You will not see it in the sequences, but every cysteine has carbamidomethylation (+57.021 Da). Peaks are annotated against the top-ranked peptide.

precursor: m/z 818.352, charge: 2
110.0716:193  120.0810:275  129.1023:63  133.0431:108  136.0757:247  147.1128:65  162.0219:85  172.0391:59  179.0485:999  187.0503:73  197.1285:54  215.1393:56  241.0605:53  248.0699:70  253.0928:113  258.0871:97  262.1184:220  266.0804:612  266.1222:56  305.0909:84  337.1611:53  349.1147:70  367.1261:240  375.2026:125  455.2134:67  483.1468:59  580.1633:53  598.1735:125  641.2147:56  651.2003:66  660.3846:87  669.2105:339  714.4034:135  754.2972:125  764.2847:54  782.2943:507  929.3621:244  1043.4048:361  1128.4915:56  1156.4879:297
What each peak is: y(1) +C 179.05; y(2) +S 266.08; y(3) +T 367.13; b(2) +HD 253.09; b(4) +DD 483.15; b(5) +D 598.17; b(6) +A 669.21; b(7) +I 782.29; b(8) +F 929.36; b(9) +N 1043.40; b(10) +L 1156.49; y(2)-18 248.07; y(3)-18 349.11; b(5)-18 580.16; b(6)-18 651.20; b(7)-18 764.28; a(6) 641.21; a(7) 754.30; a(10) 1128.49; internal IT-18 197.13; internal IT 215.14; internal FN 262.12; internal IFN 375.20; immonium H 110.07; immonium F 120.08; immonium C(cam) 133.04
Suggested sequence: HDDDDAIFNLITSC
How sure: 99%
Also possible: n/a
Modifications: only the fixed ones
Elemental formula: C68H102N18O27S
Cleavages seen: 11 of 13
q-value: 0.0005
Residues whose order the peaks leave open: H1-D2

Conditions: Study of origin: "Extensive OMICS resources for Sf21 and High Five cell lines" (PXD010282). Species in the dataset: Spodoptera frugiperda and Trichoplusia ni. Sample details: strain: Sf21; material: cells; extract: tryptic peptides, high pH reversed-phase prefractionated; method: MaxQuant Andromeda peak list, HCD FTMS. Enzyme: trypsin. Fragment m/z values are singly charged equivalents where a charge could be assigned, and as recorded otherwise.